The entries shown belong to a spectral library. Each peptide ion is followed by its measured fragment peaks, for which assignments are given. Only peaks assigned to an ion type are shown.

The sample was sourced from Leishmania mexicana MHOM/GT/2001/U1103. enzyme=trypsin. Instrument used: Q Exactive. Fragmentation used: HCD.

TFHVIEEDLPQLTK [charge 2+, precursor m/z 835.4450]
198.124 3 PQ-CO internal
201.124 2 DL-CO internal
209.140 24 HV-CO internal
215.139 3 LT internal
221.128 4 a2
226.118 35 PQ internal
229.117 3 DL internal
237.135 25 HV internal
248.160 14 y2
285.135 8 FH internal
339.202 19 LPQ internal
350.219 2 HVI internal
361.245 13 y3
368.171 21 b3-H2O
386.182 100 b3
440.249 5 PQLT internal
457.256 8 a4
485.252 25 b4
568.348 3 y5-H2O
586.355 55 y5
598.331 5 b5
699.441 9 y6
727.378 4 b6
943.517 4 y8
971.454 16 b8
1072.558 5 y9
1084.518 8 b9
1185.641 20 y10
1284.707 9 y11
Posterior probability: 0.99

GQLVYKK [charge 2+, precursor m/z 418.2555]
185.165 18 LV-CO internal
186.087 100 b2
213.160 21 LV internal
235.143 12 VY-CO internal
257.197 17 y2-H2O
258.181 6 y2-NH3
263.139 8 VY internal
275.208 67 y2
282.144 6 b3-NH3
292.165 88 YK internal
299.172 19 b3
376.222 3 LVY internal
381.232 12 y6-NH3(2+)
391.236 3 VYK internal
420.261 3 y3-H2O
438.271 72 y3
537.339 47 y4
650.425 48 y5
761.457 7 y6-NH3
Posterior probability: 0.90

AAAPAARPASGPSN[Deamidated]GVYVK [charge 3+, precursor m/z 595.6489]
214.119 51 b3
240.134 25 AAP internal
242.113 25 SGP internal
246.181 100 y2
396.234 39 PAAR internal
409.244 80 y3
524.610 29 y16(3+)
565.332 75 y5
702.369 35 y14(2+)
737.884 63 y15(2+)
767.393 54 y7
786.413 76 y16(2+)
857.447 60 y18(2+)
1176.592 31 y12
Posterior probability: 0.98

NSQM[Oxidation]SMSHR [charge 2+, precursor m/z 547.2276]
202.083 9 b2
312.179 17 y2
330.142 15 b3
399.210 70 y3
530.249 24 y4
599.283 12 y5-H2O
617.282 100 y5
764.313 22 y6
828.377 23 y7-CH4SO
Posterior probability: 0.99